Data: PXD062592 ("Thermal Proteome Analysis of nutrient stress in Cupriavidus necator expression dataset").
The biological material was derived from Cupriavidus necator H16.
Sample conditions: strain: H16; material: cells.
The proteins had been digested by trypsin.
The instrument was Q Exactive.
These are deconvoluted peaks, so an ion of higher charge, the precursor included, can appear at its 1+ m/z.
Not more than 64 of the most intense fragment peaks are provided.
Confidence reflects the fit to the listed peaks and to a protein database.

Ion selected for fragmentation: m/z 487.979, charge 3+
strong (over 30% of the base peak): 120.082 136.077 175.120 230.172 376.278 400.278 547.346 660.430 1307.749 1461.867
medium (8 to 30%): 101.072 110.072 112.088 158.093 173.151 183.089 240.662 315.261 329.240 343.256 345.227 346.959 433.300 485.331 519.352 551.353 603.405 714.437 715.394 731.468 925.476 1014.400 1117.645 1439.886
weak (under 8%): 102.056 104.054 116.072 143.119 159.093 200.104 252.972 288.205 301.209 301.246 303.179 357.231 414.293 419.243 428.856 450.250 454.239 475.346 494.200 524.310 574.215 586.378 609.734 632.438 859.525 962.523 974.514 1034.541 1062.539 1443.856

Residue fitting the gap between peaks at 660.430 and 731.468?
gap=71.038; residue=alanine (A); residue mass=71.037

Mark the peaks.
y1 +K[TMT6plex] (376.278); y3 +NI (603.405); b1 +[TMT6plex]-V (329.240); b2 +A (400.278); b3 +F (547.346); b4 +L (660.430); b5 +A (731.468); b6 +Q (859.525); y3-NH3 (586.378); y4-NH3 (714.437); a1 (301.246); a3 (519.352); a4 (632.438); Imm-Q (101.072); Imm-F (120.082); tag ion (230.172)

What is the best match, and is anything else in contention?
[TMT6plex]-VAFLAQNIK[TMT6plex] - 0.99

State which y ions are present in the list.
y1 and y3.

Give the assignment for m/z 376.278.
Peak m/z 376.278 -> y1: the last residue (K), charge 1+.

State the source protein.
5'-Nucleotidase/2',3'-cyclic phosphodiesterase or related esterase (soxB, Q0K5V0), residues 195 to 203.